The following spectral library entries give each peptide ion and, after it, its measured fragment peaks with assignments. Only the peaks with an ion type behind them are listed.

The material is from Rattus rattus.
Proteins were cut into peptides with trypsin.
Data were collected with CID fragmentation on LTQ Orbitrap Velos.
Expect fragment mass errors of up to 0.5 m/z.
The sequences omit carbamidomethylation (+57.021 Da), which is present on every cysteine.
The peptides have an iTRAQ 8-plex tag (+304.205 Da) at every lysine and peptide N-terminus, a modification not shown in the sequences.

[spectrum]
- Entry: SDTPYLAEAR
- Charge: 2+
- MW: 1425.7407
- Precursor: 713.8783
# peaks
920.6=100 y8
507.3=84 b2
921.6=44 y8 13C
819.6=32 y7
246.2=20 y2
1181.6=19 b8
1035.6=16 y9
608.4=12 b3
1182.7=12 b8 13C
820.5=11 y7 13C
508.4=11 b2 13C
489.4=10 b2-18
981.7=8 b6
392.4=8 b1
868.6=7 b5
1052.6=7 b7
590.4=7 b3-18
1036.7=6 y9 13C
902.6=6 y8-18
1252.7=5 b9
446.4=4 y4
559.4=4 y5
How sure: 99%

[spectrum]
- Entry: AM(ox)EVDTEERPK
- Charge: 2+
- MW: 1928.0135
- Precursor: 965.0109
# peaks
1063.7=100 y6
833.6=51 y4
866.5=42 b5
1064.7=36 y6 13C
1178.7=33 y7
376.3=29 b1
704.5=27 y3
1277.7=24 y8
548.4=23 y2
687.4=15 y3-17
1161.6=14 y7-17
867.5=14 b5 13C
1278.7=13 y8 13C
1096.6=13 b7
1553.7=13 y10
834.6=12 y4 13C
1406.7=12 y9
652.4=10 b3
1225.6=10 b8
1179.7=9 y7 13C
1407.8=8 y9 13C
705.6=7 y3 13C
751.5=7 b4
1162.6=6 y7-17 13C
How sure: 99%

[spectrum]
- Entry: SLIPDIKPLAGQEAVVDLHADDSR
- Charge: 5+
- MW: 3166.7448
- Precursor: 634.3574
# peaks
851.3=100 y21^3
897.3=55 y17^2
505.4=48 b2
688.6=48 b7^2
598.6=28 y17^3
590.4=15 a3
756.7=13 y14^2
487.4=12 b2-18
506.3=9 b2 13C
262.2=9 y2
792.2=8 y15^2
392.2=7 b1
477.4=3 a2
488.3=3 b2-18 13C
813.5=3 y7
700.4=3 y6
How sure: 99%

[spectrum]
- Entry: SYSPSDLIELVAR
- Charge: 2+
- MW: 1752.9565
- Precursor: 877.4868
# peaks
1112.7=100 y10
813.6=85 y7
1199.7=57 y11
941.5=52 b6
1113.7=51 y10 13C
1362.7=47 y12
642.4=31 b3
1200.7=27 y11 13C
814.6=27 y7 13C
1363.7=26 y12 13C
624.4=25 b3-18
942.5=22 b6 13C
458.4=20 y4
392.3=20 b1
1296.7=16 b9
1054.6=15 b7
555.3=15 b2
537.3=15 b2-18
1167.6=10 b8
527.4=9 a2
614.4=9 a3
587.4=9 y5
1015.6=9 y9
1297.7=8 b9 13C
700.5=8 y6
643.4=8 b3 13C
923.6=7 b6-18
1016.6=7 y9 13C
928.7=7 y8
1055.7=7 b7 13C
625.3=7 b3-18 13C
1409.7=6 b10
1181.7=6 y11-18
1094.7=5 y10-18
How sure: 99%